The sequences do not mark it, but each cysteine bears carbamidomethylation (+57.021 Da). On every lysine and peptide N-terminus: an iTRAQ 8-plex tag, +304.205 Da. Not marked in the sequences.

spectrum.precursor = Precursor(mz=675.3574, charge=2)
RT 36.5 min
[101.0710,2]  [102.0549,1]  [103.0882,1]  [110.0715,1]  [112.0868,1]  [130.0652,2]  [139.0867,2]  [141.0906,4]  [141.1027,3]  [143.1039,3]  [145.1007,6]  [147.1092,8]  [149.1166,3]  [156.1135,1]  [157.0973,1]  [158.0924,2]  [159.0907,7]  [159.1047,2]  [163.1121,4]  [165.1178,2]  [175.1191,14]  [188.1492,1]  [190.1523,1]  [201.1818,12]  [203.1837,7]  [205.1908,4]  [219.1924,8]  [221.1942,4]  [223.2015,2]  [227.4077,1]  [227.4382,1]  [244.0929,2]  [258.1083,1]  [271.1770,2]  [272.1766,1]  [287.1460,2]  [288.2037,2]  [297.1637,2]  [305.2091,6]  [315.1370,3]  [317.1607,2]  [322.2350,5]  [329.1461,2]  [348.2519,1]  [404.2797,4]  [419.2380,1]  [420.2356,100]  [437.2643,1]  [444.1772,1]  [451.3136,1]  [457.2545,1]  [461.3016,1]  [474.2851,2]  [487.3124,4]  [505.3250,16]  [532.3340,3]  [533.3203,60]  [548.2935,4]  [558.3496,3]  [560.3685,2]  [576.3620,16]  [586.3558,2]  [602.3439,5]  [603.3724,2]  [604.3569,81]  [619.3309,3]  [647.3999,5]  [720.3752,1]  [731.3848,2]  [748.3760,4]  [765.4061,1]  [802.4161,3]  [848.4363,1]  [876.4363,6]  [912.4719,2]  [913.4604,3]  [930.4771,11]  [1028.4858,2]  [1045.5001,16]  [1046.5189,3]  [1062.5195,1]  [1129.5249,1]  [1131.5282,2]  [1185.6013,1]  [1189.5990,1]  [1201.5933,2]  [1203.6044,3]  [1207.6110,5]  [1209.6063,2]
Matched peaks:
175.1191  y1
288.2037  y2
474.2851  y3
602.3439  y4
731.3848  y5
802.4161  y6
930.4771  y7
420.2356  b1
548.2935  b2
619.3309  b3
748.3760  b4
876.4363  b5
1062.5195  b6
158.0924  y1-NH3
271.1770  y2-NH3
457.2545  y3-NH3
912.4719  y7-H2O
913.4604  y7-NH3
1045.5001  b6-NH3
848.4363  a5
329.1461  int QAE
101.0710  Q immonium
102.0549  E immonium
112.0868  R-NH3 immonium
159.0907  W immonium
Suggested sequence: DQAEQWLR 99%
Formula: C52[13C]7H92N17[15N]O18
Calculated mass: 1348.7042 Da
Explained intensity: 37%
Backbone bonds with an ion: 7 of 7
Order not fixed by the main ion series: none

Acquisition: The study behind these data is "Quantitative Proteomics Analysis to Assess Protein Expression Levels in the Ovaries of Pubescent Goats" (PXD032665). The sample analysed here came from Capra hircus. Protease: trypsin. Acquisition instrument: Q Exactive HF.